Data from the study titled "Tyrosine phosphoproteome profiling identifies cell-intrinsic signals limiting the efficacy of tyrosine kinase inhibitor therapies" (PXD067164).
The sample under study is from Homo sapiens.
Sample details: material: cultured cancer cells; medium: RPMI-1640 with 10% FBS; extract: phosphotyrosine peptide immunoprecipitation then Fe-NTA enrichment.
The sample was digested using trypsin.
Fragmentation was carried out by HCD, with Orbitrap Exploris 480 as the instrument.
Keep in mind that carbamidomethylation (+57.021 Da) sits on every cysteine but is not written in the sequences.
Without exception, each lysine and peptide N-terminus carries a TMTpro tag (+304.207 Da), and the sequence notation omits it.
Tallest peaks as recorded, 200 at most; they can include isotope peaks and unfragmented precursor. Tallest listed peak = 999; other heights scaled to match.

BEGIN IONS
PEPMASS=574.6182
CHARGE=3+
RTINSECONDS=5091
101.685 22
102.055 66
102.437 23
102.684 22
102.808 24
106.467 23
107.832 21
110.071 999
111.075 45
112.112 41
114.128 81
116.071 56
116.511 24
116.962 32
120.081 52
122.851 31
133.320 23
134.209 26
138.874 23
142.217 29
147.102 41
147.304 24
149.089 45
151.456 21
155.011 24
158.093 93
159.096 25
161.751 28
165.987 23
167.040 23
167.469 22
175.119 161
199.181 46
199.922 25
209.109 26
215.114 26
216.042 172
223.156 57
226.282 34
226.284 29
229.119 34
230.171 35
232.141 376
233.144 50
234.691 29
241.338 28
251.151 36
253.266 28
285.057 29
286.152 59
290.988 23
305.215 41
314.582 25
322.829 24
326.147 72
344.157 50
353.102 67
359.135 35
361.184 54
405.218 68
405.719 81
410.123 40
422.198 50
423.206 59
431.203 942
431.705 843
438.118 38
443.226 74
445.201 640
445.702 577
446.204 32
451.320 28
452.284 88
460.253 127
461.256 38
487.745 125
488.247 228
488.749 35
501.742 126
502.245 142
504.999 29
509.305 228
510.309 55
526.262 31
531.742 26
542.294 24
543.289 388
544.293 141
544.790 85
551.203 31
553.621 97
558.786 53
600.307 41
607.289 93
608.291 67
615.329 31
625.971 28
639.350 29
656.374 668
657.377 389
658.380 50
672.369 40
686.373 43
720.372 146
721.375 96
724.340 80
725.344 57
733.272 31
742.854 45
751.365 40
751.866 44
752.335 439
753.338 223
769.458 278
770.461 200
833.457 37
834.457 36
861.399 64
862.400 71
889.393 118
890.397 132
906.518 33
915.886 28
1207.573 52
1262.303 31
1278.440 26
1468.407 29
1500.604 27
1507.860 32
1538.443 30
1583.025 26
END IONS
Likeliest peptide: FGY(+79.97)HIIM(+15.99)VEGR [firm]
Modifications: phosphorylation on Y3 and oxidation on M7
Precursor mass error: -0.3 ppm
Matched intensity: 63%
Cleavages seen: 10 of 10
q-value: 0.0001
From protein: Peptidyl-prolyl cis-trans isomerase NIMA-interacting 4 (PIN4, Q9Y237)
Location: 120-130
Protein's organism: Homo sapiens
Order not shown by the fragments: none
Fragment ions:
  102.055 immonium E
  110.071 immonium H
  111.075 immonium H M+1
  120.081 immonium F
  158.093 y1-NH3
  159.096 y1-NH3 M+1
  175.119 y1
  215.114 y2-NH3
  216.042 immonium Y(ph)
  223.156 int(HI-CO)
  229.119 int(VE)
  232.141 y2
  233.144 y2 M+1
  251.151 int(HI)
  305.215 intact tag
  344.157 y3-NH3
  361.184 y3
  438.118 int(GY(+79.97)H)
  443.226 y4-NH3
  445.201 b4^2
  445.702 b4^2 M+1
  446.204 b4^2 M+2
  452.284 b1
  460.253 y4
  461.256 y4 M+1
  501.742 b5^2
  502.245 b5^2 M+1
  509.305 b2
  510.309 b2 M+1
  543.289 y5-CH4SO
  544.293 y5-CH4SO M+1
  551.203 int(GY(+79.97)HI)
  607.289 y5
  608.291 y5 M+1
  656.374 y6-CH4SO
  657.377 y6-CH4SO M+1
  658.380 y6-CH4SO M+2
  720.372 y6
  721.375 y6 M+1
  724.340 a3
  725.344 a3 M+1
  752.335 b3
  753.338 b3 M+1
  769.458 y7-CH4SO
  770.461 y7-CH4SO M+1
  833.457 y7
  834.457 y7 M+1
  861.399 a4
  862.400 a4 M+1
  889.393 b4
  890.397 b4 M+1
  906.518 y8-CH4SO